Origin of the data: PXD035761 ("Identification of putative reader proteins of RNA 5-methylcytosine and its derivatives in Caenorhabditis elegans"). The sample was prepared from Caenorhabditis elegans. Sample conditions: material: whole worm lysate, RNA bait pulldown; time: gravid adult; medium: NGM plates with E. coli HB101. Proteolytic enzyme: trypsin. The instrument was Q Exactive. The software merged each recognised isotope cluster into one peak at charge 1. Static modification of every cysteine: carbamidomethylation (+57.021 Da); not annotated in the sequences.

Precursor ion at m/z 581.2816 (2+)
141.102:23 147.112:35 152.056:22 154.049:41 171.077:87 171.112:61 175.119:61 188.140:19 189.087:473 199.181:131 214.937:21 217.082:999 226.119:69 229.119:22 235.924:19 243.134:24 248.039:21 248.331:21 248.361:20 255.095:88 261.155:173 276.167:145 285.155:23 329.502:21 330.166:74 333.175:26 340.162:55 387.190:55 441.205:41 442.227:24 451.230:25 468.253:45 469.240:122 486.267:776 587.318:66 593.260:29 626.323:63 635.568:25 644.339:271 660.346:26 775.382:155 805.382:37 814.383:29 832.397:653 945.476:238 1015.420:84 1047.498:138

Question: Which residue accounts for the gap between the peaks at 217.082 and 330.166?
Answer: The gap comes to 113.084. The residue that fits is leucine or isoleucine (L/I), residue mass 113.084.

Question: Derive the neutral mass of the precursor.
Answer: Evaluating 2 × (m/z − 1.00728) gives 1160.549 Da.

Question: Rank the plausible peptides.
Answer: SELGMGTPQNK
Confidence: 0.99

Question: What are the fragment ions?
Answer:
y1: 147.11
internal LG: 171.11
a2: 189.09
b2: 217.08
internal PQ: 226.12
internal EL: 243.13
y2: 261.16
y5-18^2+: 285.16
b3: 330.17
internal PQN: 340.16
b4: 387.19
y4-17: 469.24
y4: 486.27
y5: 587.32
y6-18: 626.32
y6: 644.34
y7: 775.38
y8-18: 814.38
y8: 832.40
y9: 945.48

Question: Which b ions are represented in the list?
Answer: b2, b3 and b4.